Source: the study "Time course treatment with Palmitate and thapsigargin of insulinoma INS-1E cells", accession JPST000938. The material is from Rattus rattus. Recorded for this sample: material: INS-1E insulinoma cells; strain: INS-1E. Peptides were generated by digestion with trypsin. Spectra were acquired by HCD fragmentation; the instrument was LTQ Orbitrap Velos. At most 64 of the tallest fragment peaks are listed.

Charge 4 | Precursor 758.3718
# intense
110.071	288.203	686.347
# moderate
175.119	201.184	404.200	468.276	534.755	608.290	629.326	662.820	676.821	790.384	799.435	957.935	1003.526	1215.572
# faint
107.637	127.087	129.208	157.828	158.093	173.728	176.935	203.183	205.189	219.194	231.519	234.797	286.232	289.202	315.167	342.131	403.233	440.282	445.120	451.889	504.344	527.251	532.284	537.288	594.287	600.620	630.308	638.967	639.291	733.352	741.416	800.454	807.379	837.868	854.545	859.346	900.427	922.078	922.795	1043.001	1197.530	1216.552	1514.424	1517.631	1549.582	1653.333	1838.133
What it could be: {"[+304.2054]-YSHDFNFHINYGDLGFLGPEDLR": 0.99}
Modified residues: an iTRAQ 8-plex tag on the N-terminus; Calculated monoisotopic mass: 3029.4615 Da; Bonds covered: 17 of 22; Protein match: Hypoxia up-regulated protein 1 (Hyou1, Q63617); Observed mass: 3029.458 Da; Residues the ladder does not order: S2-D4, F5-N6, Y11-G12, P19-E20
Peak identities:
  175.119 y1
  288.203 y2
  403.233 y3
  629.326 y5
  315.167 y5++
  686.347 y6
  799.435 y7
  1003.526 y9
  468.276 b1
  404.200 b4++
  534.755 b6++
  1215.572 b7
  608.290 b7++
  676.821 b8++
  733.352 b9++
  790.384 b10++
  527.251 b10+++
  900.427 b12++
  600.620 b12+++
  957.935 b13++
  638.967 b13+++
  1043.001 b15++
  158.093 y1-NH3
  537.288 b2-H2O
  440.282 a1
  342.131 internal PED
  110.071 immonium H
  289.202 y2 iso1